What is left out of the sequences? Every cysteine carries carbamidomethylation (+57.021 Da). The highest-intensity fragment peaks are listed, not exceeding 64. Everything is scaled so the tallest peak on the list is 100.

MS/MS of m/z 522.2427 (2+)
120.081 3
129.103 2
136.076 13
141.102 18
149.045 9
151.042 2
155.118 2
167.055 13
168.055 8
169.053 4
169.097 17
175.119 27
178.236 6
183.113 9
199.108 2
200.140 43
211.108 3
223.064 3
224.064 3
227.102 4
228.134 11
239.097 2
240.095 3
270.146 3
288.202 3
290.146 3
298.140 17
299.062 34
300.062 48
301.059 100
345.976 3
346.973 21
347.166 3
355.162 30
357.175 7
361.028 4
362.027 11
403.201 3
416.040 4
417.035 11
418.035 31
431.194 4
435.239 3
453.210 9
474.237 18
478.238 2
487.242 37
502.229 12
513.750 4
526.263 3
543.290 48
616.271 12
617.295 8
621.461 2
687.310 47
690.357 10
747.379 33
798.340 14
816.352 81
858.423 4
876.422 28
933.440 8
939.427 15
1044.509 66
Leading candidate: NLEAYYDR, very strong
PTMs: none | Elemental formula: C46H66N12O16 | Monoisotopic mass: 1042.4720 Da
Fragment ions:
ion	m/z
y6	816.352
y5	687.310
a2	200.140
y1	175.119
y6-H2O	798.340
immonium Y	136.076
y4	616.271
b2	228.134
y3	453.210
b3	357.175
y2	290.146
b2-NH3	211.108

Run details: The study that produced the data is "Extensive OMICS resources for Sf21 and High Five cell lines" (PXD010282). The study's record names Spodoptera frugiperda and Trichoplusia ni. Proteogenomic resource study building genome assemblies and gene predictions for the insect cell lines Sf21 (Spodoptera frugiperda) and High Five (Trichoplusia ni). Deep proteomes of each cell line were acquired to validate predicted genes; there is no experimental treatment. Sample details: strain: High Five; material: cells; extract: tryptic peptides, high pH reversed-phase prefractionated; method: MaxQuant Andromeda peak list, HCD FTMS. The protein sample was treated with trypsin for digestion. The peak lists were processed by MaxQuant, which moves fragments of known charge to their 1+ m/z.